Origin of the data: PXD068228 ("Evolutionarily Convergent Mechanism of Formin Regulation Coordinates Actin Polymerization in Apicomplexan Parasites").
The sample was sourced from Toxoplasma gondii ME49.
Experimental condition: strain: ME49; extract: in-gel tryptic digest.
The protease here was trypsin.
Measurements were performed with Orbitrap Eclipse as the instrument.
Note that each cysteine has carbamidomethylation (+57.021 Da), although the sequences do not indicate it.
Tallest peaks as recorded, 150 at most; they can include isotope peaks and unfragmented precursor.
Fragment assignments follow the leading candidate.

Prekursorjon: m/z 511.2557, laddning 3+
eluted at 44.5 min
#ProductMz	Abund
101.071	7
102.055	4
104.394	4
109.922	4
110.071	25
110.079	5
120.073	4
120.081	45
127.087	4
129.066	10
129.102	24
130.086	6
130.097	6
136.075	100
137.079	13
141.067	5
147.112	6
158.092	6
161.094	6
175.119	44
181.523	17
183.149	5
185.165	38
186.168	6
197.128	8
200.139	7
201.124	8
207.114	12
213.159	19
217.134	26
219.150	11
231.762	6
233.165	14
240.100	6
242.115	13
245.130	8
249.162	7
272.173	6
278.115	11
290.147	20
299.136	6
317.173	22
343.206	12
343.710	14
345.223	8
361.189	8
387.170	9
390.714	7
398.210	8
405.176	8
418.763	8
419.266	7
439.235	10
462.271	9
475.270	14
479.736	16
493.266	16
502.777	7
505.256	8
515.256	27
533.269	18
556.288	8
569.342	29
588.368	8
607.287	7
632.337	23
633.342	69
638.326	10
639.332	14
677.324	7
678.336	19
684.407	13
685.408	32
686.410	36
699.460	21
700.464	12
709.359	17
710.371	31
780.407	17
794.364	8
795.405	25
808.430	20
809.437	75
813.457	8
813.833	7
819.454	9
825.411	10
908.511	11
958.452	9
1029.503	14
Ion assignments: 136.075: imm(Y); 120.081: imm(F); 175.119: y1; 515.256: y8²⁺; 795.405: y6; 632.337: y5; 290.147: y2; 533.269: y4; 479.736: y7²⁺; 1029.503: y8; 137.079: imm(Y) iso1; 638.326: y10²⁺; 958.452: y7; 387.170: b3-NH3; 505.256: precursor-H2O³⁺; 405.176: y3; 556.288: b5-H2O; 398.210: y6²⁺; 101.071: a1; 240.100: b2-NH3; 158.092: y1-NH3
Candidates:
* QQFVAYYVKDDR, very strong
Calculated mass: 1530.7467 Da; Intensity explained: 31%; Backbone bonds with an ion: 9 of 11; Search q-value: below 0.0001; Protein's organism: Toxoplasma gondii; Observed mass: 1530.745 Da; Order not shown by the fragments: F3-V4